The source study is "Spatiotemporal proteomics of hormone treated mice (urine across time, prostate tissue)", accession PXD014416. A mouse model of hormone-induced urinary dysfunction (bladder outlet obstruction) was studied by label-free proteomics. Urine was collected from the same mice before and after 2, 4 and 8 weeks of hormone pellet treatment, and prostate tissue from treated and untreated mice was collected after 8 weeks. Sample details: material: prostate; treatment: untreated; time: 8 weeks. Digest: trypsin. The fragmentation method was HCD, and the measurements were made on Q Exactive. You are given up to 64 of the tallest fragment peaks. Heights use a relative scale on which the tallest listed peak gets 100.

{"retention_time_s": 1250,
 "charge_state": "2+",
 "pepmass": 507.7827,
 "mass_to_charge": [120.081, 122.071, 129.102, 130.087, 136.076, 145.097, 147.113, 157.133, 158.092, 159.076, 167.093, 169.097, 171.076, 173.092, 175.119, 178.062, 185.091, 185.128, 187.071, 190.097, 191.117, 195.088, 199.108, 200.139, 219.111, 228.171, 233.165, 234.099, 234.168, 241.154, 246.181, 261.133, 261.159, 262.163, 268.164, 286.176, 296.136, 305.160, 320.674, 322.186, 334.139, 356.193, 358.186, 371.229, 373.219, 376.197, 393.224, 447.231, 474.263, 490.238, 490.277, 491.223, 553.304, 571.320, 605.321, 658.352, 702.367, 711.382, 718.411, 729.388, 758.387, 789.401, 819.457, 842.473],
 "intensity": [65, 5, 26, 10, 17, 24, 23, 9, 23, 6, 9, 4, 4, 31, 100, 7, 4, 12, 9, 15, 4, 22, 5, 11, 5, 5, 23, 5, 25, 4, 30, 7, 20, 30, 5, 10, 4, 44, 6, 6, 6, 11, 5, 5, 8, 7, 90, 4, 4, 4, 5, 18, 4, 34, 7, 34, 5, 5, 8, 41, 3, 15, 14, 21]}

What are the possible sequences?
1. TALASPTPTR (confidence 99%)

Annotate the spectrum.
145.097,a(2)
158.092,y(1)-NH3
173.092,b(2)
175.119,y(1)
268.164,b(3)-H2O
286.176,b(3)
320.674,y(6)-H2O(2+)
356.193,y(3)-NH3
373.219,y(3)
474.263,y(4)
553.304,y(5)-H2O
571.320,y(5)
658.352,y(6)
711.382,y(7)-H2O
729.388,y(7)
842.473,y(8)

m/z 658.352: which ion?
Identity of m/z 658.352: y(6) - the last 6 residues (SPTPTR), charge 1+.

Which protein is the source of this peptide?
Smoothelin (Smtn, Q921U8), residues 353 to 362.

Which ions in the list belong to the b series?
b2 and b3.